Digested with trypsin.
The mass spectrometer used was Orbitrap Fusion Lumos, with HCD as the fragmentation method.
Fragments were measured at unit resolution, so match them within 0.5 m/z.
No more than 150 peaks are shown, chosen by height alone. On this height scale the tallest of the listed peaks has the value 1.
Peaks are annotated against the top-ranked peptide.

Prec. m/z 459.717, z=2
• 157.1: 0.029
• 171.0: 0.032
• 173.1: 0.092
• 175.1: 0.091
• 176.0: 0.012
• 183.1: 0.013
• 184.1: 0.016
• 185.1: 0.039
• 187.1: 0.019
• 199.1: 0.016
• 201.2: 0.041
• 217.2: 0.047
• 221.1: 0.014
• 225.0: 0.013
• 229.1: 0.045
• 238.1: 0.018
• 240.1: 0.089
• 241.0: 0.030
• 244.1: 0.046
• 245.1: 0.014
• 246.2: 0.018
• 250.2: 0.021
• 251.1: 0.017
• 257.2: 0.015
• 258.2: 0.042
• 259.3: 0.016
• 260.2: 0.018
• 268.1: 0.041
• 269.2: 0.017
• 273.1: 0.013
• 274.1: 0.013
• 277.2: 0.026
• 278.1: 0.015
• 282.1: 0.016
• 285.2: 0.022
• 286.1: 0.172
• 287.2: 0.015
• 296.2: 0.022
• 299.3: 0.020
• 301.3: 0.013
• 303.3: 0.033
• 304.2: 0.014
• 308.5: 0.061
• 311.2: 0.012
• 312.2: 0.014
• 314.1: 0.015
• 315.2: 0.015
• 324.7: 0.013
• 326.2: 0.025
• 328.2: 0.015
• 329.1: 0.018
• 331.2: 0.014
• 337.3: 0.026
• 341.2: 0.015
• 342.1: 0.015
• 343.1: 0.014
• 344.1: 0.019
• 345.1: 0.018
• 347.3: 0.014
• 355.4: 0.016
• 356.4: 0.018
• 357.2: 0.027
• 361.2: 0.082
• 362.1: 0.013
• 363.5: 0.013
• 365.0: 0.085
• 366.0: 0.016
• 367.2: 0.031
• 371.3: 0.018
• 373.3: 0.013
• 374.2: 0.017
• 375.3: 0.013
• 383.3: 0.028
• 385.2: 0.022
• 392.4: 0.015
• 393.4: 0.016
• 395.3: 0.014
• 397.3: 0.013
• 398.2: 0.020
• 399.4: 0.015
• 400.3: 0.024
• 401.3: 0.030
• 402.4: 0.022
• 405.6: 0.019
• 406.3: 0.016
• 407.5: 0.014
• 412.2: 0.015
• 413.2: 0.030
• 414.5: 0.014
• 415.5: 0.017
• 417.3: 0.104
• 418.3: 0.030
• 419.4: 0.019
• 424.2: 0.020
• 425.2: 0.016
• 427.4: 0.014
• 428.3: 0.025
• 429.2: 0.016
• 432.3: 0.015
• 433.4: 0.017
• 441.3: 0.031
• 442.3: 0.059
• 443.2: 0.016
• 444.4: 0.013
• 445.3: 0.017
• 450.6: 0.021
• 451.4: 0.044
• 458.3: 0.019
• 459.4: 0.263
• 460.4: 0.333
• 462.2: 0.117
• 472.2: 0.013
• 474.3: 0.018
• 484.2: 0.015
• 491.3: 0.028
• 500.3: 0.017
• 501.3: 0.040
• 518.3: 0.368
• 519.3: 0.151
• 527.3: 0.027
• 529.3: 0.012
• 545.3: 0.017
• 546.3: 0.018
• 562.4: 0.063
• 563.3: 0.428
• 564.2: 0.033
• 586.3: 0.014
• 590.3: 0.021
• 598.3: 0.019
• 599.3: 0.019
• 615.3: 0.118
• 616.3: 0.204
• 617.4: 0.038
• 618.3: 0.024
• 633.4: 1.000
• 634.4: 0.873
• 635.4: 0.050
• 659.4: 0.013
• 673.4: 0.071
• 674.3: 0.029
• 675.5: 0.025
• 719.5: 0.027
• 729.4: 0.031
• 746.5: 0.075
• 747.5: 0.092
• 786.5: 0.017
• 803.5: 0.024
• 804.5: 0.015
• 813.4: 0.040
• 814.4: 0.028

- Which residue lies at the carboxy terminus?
  R (arginine).

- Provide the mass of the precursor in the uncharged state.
  Mass (neutral) 917.419 Da, computed as (m/z − 1.00728) × 2.

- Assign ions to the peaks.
  175.1 is y1 | 303.3 is y2 | 417.3 is y3 | 518.3 is y4 | 633.4 is y5 | 746.5 is y6 | 803.5 is y7 | 173.1 is b2 | 286.1 is b3 | 401.3 is b4 | 616.3 is b6 | 157.1 is y1-H2O | 285.2 is y2-H2O | 400.3 is y3-NH3 | 501.3 is y4-NH3 | 615.3 is y5-H2O | 729.4 is y6-NH3 | 365.0 is y6-H2O 2+ | 268.1 is b3-H2O | 258.2 is a3 | 418.3 is y3 isotope | 519.3 is y4 isotope | 617.4 is b6 isotope | 804.5 is y7 isotope

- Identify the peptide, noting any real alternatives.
  DGLDTNQR - 0.99

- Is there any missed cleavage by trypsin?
  No missed cleavages.

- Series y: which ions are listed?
  y1, y2, y3, y4, y5, y6 and y7.